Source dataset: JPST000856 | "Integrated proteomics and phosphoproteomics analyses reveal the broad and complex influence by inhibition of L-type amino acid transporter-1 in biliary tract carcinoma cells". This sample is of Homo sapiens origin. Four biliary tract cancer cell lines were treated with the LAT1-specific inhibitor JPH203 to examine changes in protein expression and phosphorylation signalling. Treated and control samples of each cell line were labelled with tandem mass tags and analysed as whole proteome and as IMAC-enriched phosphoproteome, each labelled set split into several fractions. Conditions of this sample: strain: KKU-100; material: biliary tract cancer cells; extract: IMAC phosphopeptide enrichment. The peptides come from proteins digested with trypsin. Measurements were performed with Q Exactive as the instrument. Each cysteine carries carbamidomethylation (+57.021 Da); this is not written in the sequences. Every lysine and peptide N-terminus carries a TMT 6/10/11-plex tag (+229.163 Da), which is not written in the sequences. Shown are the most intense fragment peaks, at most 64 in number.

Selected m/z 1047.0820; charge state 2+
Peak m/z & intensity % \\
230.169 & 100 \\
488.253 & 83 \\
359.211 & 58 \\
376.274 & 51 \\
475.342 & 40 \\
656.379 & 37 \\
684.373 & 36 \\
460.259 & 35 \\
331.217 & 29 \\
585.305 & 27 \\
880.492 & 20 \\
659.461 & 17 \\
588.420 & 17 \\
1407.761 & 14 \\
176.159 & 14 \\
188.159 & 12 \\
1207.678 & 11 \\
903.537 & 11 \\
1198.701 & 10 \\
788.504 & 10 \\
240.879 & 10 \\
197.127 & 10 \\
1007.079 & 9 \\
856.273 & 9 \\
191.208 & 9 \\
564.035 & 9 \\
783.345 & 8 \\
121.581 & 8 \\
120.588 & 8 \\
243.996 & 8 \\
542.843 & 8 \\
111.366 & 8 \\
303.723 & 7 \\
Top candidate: EEPVLT(ph)LVDEAIVK
Chance of being right: 0.99
Also possible: -
Calculated monoisotopic mass: 2092.1474 Da | Precursor mass error: +1.0 ppm | Explained intensity: 82% | Protein match: Protein kinase C epsilon type (PRKCE, Q02156) | Neutral mass: 2092.149 Da | Residues the ladder does not order: L5-V8
Ion assignments:
- internal-PV, 197.127
- whole tag, 230.169
- a1, 331.217
- b1, 359.211
- y1, 376.274
- a2, 460.259
- y2, 475.342
- b2, 488.253
- b3, 585.305
- y3, 588.420
- a4, 656.379
- y4, 659.461
- b4, 684.373
- y5, 788.504
- b6-H3PO4, 880.492
- y6, 903.537
- b9-H3PO4, 1207.678
- b11-H3PO4, 1407.761